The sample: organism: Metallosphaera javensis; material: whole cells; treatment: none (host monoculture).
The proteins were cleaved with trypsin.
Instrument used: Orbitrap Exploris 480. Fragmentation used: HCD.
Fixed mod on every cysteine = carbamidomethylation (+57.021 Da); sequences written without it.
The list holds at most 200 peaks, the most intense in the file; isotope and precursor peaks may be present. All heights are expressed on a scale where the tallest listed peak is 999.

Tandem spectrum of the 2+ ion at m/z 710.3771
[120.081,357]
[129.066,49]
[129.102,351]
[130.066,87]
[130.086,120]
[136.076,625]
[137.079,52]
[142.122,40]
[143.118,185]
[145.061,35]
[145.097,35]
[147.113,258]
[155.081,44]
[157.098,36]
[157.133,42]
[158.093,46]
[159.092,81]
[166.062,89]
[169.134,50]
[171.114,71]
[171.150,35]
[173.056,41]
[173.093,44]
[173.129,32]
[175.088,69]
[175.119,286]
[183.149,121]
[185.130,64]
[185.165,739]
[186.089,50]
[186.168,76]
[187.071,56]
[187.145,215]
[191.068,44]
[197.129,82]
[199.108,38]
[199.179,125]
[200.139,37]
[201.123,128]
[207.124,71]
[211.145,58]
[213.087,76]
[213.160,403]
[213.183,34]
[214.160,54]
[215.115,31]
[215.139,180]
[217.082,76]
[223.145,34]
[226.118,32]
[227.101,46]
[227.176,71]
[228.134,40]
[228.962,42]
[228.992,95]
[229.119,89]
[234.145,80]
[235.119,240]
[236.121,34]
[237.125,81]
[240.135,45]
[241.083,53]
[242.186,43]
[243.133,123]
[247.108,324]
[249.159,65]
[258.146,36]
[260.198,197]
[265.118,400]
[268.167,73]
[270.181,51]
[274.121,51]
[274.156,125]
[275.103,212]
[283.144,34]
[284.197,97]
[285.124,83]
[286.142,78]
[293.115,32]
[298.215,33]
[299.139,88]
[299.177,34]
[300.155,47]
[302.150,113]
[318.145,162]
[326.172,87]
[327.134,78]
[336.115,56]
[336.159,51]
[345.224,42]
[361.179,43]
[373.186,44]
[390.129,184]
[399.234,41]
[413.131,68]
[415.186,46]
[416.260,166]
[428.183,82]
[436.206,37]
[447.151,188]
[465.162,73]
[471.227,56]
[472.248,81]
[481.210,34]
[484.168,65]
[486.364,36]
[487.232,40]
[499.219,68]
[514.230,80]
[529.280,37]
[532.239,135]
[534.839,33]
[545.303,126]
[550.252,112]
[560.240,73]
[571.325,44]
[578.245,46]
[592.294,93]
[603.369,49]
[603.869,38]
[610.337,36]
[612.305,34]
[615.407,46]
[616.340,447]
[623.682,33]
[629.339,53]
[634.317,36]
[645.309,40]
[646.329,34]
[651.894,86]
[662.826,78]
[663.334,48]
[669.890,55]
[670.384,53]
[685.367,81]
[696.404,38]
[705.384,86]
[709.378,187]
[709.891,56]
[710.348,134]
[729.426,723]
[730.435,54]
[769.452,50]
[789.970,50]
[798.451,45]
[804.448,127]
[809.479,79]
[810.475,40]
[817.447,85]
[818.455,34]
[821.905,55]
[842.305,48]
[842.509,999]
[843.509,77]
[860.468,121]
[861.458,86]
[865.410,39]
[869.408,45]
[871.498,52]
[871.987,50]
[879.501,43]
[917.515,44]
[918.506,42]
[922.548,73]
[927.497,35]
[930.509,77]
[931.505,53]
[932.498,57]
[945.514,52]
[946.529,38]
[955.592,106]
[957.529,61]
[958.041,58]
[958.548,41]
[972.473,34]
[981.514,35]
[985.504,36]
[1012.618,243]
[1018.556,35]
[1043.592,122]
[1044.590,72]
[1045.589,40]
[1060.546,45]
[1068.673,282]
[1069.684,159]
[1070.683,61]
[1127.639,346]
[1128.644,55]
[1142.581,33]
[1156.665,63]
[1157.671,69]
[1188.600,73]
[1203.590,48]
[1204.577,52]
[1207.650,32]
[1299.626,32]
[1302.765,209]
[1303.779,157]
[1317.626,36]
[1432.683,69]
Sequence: EYDGIILAEAGLR
Probability: 0.99
Alternative assignments: none
PTMs: none | Molecular formula: C63H102N16O21 | Calculated mass: 1418.7405 Da | Mass error: -0.6 ppm | Matched intensity: 30% | Backbone bonds with an ion: 10 of 12 | Measured neutral mass: 1418.740 Da | Termini: one end was not made by the enzyme
Fragment ions: y_1 (175.119) | y_3 (345.224) | y_4 (416.260) | y_5 (545.303) | y_6 (616.340) | y_7 (729.426) | y_8 (842.509) | y_9 (955.592) | y_10 (1012.618) | y_11 (1127.639) | b_2 (293.115) | b_4 (465.162) | b_5 (578.245) | y_1-NH3 (158.093) | y_4-NH3 (399.234) | b_2-H2O (275.103) | b_3-H2O (390.129) | b_4-H2O (447.151) | b_5-H2O (560.240) | a_2 (265.118) | a_5 (550.252) | internal GII (284.197) | internal DGI (286.142) | internal ILA (298.215) | Y immonium (136.076) | Y immonium isotope (137.079) | y_7 isotope (730.435) | y_8 isotope (843.509) | y_11 isotope (1128.644)